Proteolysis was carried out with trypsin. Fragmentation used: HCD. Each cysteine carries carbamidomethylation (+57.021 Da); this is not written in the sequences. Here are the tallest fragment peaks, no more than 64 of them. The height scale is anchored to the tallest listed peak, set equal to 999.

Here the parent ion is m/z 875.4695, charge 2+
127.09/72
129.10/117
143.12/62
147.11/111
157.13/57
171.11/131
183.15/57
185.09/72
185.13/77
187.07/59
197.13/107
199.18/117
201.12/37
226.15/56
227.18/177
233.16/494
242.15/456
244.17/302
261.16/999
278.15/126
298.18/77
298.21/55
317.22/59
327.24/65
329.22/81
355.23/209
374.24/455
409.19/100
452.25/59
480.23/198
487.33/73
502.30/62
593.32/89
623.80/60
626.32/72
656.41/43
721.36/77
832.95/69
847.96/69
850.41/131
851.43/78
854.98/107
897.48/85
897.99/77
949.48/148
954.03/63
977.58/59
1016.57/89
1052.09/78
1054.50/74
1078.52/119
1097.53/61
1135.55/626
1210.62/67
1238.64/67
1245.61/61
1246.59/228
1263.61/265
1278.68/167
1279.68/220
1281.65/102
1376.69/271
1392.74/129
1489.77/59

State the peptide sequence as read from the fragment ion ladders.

The precursor at m/z 875.4695, charge 2+, has a neutral mass of 1748.924 Da.

y-ion series, C-terminus onward, starting at 19.018 (water plus a proton):
y1 147.11: +128.09 = K
y2 278.15: +131.04 = M
y3 409.19: +131.04 = M
y4 480.23: +71.04 = A
y5 593.32: +113.09 = L/I
y6 721.36: +128.04 = Q
y7 850.41: +129.05 = E
y8 949.48: +99.07 = V
y9 1078.52: +129.04 = E
y10 1135.55: +57.03 = G
y11 1263.61: +128.06 = Q
y12 1376.69: +113.08 = L/I
y13 1489.77: +113.08 = L/I
Difference between MH+ and the last y ion: 260.16 = a gap that may be F + L/I (this step gives no order)

From the N-terminus, the b series, with one proton (1.007) as its origin:
b2 261.16: +260.15 = a gap that may be F + L/I (this step gives no order)
b3 374.24: +113.08 = L/I
b4 487.33: +113.09 = L/I

That gives [260.15]LLQGEVEQLAMMK; these steps do not settle the rest. Leu and Ile weigh the same, so both are written L.

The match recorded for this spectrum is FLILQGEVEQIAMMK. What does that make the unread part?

Gap 260.15 -> FL (260.152)
Total: 1748.920 Da calculated, 1748.924 Da from the precursor.

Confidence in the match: almost certain, 99%
Ion assignments: y1-H2O = 129.10, y1 = 147.11, IA-CO internal = 157.13, IA internal = 185.13, GE internal = 187.07, LI-CO internal = 199.18, LI internal = 227.18, a2 = 233.16, LQ internal = 242.15, b2 = 261.16, y2 = 278.15, ILQ internal = 355.23, b3 = 374.24, y3 = 409.19, y4 = 480.23, b4 = 487.33, y5 = 593.32, y11-NH3^2 = 623.80, y6 = 721.36, y7 = 850.41, y8 = 949.48, y9 = 1078.52, y10 = 1135.55, y11-H2O = 1245.61, y11-NH3 = 1246.59, y11 = 1263.61, y12 = 1376.69, y13 = 1489.77